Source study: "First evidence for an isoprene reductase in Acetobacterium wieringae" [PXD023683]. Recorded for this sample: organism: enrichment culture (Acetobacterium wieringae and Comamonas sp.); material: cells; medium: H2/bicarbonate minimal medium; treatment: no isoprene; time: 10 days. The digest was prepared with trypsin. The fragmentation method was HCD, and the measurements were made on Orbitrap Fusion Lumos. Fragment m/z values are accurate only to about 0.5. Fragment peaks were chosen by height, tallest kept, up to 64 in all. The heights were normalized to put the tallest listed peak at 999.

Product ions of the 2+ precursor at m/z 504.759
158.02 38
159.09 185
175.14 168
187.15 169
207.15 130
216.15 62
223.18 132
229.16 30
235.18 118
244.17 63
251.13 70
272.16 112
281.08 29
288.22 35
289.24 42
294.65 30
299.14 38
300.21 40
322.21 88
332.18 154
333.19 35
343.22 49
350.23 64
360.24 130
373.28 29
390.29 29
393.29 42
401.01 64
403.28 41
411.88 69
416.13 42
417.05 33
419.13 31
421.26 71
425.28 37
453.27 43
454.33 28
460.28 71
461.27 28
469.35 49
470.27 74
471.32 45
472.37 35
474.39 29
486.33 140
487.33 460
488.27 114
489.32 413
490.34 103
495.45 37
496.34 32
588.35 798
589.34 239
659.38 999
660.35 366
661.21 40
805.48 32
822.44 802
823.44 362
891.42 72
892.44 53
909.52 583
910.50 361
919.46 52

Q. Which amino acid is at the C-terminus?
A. Arginine, written R.

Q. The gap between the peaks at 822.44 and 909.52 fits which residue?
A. A difference of 87.08 is observed; it matches serine (S), residue mass 87.03.

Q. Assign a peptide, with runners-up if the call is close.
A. VSYAVENAR
Estimated probability: 99%

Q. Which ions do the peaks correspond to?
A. 175.14 (y1) | 360.24 (y3) | 489.32 (y4) | 588.35 (y5) | 294.65 (y5^2) | 659.38 (y6) | 822.44 (y7) | 909.52 (y8) | 187.15 (b2) | 350.23 (b3) | 421.26 (b4) | 229.16 (y2-17) | 343.22 (y3-17) | 805.48 (y7-17) | 891.42 (y8-18) | 332.18 (b3-18) | 403.28 (b4-18) | 159.09 (a2) | 322.21 (a3) | 393.29 (a4) | 490.34 (y4+i) | 589.34 (y5+i) | 660.35 (y6+i) | 823.44 (y7+i) | 910.50 (y8+i)